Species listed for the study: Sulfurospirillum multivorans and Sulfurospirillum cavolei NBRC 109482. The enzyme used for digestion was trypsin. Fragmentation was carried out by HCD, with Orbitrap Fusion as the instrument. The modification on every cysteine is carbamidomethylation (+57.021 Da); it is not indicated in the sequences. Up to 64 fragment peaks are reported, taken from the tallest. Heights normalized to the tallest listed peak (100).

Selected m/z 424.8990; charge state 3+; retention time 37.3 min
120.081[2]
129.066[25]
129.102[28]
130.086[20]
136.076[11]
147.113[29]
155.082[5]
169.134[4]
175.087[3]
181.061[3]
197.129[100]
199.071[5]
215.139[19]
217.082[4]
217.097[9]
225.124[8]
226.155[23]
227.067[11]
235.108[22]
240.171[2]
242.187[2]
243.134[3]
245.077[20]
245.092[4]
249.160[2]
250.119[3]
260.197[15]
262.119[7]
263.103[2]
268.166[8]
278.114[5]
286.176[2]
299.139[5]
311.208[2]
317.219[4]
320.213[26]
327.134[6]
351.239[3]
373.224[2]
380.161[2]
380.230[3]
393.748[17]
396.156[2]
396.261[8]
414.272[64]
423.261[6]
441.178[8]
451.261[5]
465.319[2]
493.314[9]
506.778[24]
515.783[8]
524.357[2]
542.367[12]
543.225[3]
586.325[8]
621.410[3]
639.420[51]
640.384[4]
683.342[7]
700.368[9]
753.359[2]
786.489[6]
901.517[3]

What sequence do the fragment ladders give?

Precursor m/z = 424.8990, charge = 3+, neutral mass = 1271.675 Da.

y ions: C-terminus first, starting mass water plus a proton (19.018):
y1 147.113: +128.095 = K
y2 260.197: +113.084 = L/I
y3 317.219: +57.022 = G
y4 414.272: +97.053 = P
y5 542.367: +128.095 = K
y6 639.420: +97.053 = P
y7 786.489: +147.069 = F
y8 901.517: +115.028 = D
Whole peptide (MH+) minus the last y ion: 371.17 = a gap that this step does not resolve

Sequence with mass gaps: [371.17 Da]DFPKPGLK. Mass does not tell L from I, so L stands for either.

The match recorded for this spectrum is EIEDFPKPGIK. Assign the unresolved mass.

EIE accounts for the 371.17 gap (calc. 371.169).
The whole peptide comes to 1271.676 Da, against 1271.675 measured.

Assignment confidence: 0.99
Identified fragments: 120.081 immonium F, 129.102 y1-H2O, 130.086 y1-NH3, 147.113 y1, 155.082 int. PG, 215.139 a2, 217.082 int. ED-CO, 225.124 b2-H2O, 226.155 int. PK, 227.067 int. ED-H2O, 235.108 int. DF-CO, 242.187 y2-H2O, 243.134 b2, 245.077 int. ED, 260.197 y2, 263.103 int. DF, 268.166 int. PGI, 317.219 y3, 320.213 y6 2+, 373.224 int. FPK, 380.230 int. PKPG, 393.748 y7 2+, 396.261 y4-H2O, 414.272 y4, 451.261 y8 2+, 493.314 int. PKPGI, 506.778 y9-H2O 2+, 515.783 y9 2+, 542.367 y5, 639.420 y6, 786.489 y7, 901.517 y8